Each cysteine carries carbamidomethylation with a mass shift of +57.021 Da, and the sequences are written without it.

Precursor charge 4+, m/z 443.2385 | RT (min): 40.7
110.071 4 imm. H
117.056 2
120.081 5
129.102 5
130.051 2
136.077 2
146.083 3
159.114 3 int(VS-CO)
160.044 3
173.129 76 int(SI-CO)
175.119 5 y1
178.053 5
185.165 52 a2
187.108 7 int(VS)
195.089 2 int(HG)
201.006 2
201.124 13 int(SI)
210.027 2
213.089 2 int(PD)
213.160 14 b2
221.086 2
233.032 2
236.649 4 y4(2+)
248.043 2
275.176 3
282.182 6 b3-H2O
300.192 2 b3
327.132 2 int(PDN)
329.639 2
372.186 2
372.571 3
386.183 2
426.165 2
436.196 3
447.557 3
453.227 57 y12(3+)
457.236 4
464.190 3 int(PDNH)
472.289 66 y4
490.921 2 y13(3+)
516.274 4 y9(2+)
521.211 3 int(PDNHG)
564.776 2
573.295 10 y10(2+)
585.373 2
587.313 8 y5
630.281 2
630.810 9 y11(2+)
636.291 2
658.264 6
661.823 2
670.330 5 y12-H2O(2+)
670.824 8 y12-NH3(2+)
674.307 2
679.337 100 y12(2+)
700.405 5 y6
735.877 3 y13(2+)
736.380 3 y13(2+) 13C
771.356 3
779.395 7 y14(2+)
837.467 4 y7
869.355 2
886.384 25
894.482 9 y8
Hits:
1. IVSIPDNHGHIDPSLR | 99%
Chemical formula: C77H124N24O24
Calculated mass: 1768.9220 Da
Error: +1.6 ppm
Intensity explained: 82%
Bonds covered: 12 of 15
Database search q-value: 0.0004
Taxon: Homo sapiens
Observed mass: 1768.925 Da
Order not shown by the fragments: I1-V2, P13-L15

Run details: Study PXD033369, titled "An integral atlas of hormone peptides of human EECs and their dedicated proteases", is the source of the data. Species of origin: Homo sapiens. Sample conditions: genotype: wild type. No protease digestion was performed before the peptides were measured. The measurements were made on Orbitrap Exploris 480.